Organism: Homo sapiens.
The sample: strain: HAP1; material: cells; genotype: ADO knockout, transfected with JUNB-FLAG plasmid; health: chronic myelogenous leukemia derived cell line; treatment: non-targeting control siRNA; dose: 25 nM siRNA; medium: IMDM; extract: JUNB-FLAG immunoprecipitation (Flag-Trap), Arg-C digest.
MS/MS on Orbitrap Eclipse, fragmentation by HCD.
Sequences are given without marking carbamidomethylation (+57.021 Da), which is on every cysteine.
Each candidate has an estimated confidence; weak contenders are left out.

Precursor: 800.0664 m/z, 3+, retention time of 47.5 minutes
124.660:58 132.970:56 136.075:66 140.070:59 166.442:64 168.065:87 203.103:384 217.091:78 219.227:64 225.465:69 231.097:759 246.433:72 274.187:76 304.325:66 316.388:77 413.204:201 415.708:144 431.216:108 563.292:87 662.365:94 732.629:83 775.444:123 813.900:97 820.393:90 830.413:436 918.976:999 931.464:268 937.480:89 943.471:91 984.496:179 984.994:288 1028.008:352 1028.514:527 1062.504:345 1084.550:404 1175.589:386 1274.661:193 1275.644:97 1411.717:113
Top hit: TELSMPIQSHVIMTPQSQSAGR 99%
Mods: none
Chemical formula: C100H168N30O34S2
Bonds covered: 11 of 21
Measured neutral mass: 2397.177 Da
Peak identities: 918.976 (y17++) | 231.097 (b2) | 1028.514 (y19++ M+1) | 830.413 (y8) | 1084.550 (y20++) | 1175.589 (y11) | 203.103 (a2) | 1028.008 (y19++) | 1062.504 (y10) | 984.994 (y18++ M+1) | 931.464 (y9) | 413.204 (b4-H2O) | 1274.661 (y12) | 984.496 (y18++) | 415.708 (y8++) | 1411.717 (y13) | 431.216 (b4) | 813.900 (y15++) | 662.365 (PIQSHV internal) | 563.292 (PIQSH internal)